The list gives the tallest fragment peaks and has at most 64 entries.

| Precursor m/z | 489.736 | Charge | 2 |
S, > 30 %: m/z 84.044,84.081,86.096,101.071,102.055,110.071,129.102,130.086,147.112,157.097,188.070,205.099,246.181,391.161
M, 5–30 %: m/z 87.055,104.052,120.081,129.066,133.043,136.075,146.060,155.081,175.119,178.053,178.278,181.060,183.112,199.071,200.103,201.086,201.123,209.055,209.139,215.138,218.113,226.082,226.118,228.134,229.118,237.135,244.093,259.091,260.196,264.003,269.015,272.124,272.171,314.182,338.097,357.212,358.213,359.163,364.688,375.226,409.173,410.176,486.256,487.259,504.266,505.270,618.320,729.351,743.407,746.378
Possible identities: {"TMQELNSR": "tentative"}
Interpreted peaks: 175.119 = y1 | 618.320 = y5 | 746.378 = y6 | 359.163 = y3-17 | 729.351 = y6-17 | 364.688 = y6-18^2+ | 205.099 = a2 | 84.044 = imm. E-18 | 86.096 = imm. L/I | 87.055 = imm. N | 101.071 = imm. Q | 102.055 = imm. E | 104.052 = imm. M

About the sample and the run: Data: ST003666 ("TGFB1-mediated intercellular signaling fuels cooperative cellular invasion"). Origin (species): Homo sapiens. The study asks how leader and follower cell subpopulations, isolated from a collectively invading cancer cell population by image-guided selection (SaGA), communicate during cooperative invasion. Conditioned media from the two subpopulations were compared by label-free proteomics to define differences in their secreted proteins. The sample: material: conditioned medium; strain: follower subpopulation. Digestion enzyme: trypsin. Spectra from Thermo Orbitrap Fusion Lumos Tribrid, fragmentation method HCD.